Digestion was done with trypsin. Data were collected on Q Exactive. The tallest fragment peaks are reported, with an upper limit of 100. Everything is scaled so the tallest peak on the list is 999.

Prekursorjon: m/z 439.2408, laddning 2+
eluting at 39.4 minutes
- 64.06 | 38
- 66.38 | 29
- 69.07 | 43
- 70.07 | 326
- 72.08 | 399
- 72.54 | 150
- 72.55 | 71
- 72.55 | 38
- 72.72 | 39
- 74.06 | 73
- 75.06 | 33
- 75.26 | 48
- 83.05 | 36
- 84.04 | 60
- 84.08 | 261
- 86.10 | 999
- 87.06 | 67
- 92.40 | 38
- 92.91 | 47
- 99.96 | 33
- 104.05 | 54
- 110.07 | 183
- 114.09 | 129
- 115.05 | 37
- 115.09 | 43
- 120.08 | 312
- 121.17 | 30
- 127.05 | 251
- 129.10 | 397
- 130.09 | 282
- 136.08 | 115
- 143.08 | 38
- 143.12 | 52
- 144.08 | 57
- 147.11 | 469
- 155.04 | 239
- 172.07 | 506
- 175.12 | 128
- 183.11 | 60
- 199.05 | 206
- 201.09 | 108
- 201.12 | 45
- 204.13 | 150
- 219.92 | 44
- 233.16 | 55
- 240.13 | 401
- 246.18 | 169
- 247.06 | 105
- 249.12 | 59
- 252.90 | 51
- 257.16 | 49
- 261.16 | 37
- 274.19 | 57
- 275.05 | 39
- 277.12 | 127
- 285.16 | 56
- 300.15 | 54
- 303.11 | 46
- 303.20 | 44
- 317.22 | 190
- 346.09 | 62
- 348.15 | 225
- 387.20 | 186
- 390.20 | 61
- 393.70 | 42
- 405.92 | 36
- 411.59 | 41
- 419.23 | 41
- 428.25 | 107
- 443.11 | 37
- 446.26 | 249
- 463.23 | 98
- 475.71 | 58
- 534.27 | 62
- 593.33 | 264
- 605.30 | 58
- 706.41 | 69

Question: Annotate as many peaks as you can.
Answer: 147.11 [y1 +K], 246.18 [y2 +V], 317.22 [y3 +A], 446.26 [y4 +E], 593.33 [y5 +F], 706.41 [y6 +L], 172.07 [b2 +GN], 285.16 [b3 +L], 129.10 [y1-18], 130.09 [y1-17], 428.25 [y4-18], 155.04 [b2-17], 144.08 [a2], 257.16 [a3], 201.09 [int EA], 233.16 [int LF-28], 249.12 [int FE-28], 261.16 [int LF], 277.12 [int FE], 300.15 [int EAV], 348.15 [int FEA], 390.20 [int LFE], 72.08 [imm. V], 84.04 [imm. E-18], 84.08 [imm. K-17], 86.10 [imm. L/I], 87.06 [imm. N], 120.08 [imm. F]

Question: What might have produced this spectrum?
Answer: GNLFEAVK
Est. probability: 99%

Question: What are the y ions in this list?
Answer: y1, y2, y3, y4, y5 and y6.